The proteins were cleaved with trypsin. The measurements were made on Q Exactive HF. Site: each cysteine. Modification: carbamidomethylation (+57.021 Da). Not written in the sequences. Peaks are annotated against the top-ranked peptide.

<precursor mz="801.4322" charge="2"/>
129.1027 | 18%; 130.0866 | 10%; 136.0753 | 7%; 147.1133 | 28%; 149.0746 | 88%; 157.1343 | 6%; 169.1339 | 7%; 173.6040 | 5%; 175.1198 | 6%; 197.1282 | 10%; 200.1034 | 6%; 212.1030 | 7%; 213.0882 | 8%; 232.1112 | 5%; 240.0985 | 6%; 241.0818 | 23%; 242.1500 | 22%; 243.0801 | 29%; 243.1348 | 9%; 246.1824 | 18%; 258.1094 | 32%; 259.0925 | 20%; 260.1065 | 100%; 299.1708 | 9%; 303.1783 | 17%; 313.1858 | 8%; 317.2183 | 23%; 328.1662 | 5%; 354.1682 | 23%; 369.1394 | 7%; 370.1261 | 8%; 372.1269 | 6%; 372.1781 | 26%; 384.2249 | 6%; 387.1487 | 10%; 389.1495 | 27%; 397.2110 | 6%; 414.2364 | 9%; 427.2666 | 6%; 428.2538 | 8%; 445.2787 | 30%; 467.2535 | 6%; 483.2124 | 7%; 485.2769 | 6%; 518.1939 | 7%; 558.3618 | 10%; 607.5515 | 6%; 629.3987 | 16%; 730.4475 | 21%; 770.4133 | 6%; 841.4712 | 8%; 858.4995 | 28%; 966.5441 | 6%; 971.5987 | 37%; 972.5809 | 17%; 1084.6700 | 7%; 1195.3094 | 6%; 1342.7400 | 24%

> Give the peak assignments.
y1+ +K (147.1133) | y2+ +V (246.1824) | y3+ +A (317.2183) | y4+ +Q (445.2787) | y5+ +I (558.3618) | y6+ +A (629.3987) | y7+ +T (730.4475) | y8+ +Q (858.4995) | y9+ +L (971.5987) | y10+ +L (1084.6700) | b2+ +MQ (260.1065) | b3+ +E (389.1495) | b4+ +E (518.1939) | y1-H2O+ (129.1027) | y1-NH3+ (130.0866) | y4-H2O+ (427.2666) | y4-NH3+ (428.2538) | y8-NH3+ (841.4712) | b2-NH3+ (243.0801) | b3-NH3+ (372.1269) | a2+ (232.1112) | internal QA (200.1034) | internal QE-H2O (240.0985) | internal EE-H2O (241.0818) | internal LQ (242.1500) | internal EL (243.1348) | internal QE (258.1094) | internal EE (259.0925) | internal QAV (299.1708) | internal AIQ (313.1858) | internal EEL-H2O (354.1682) | internal QEE-H2O (369.1394) | internal EEL (372.1781) | internal AIQA (384.2249) | internal QEE (387.1487) | internal LQTA (414.2364)

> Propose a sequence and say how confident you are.
MQEELLQTAIQAVK
Conf.: 0.99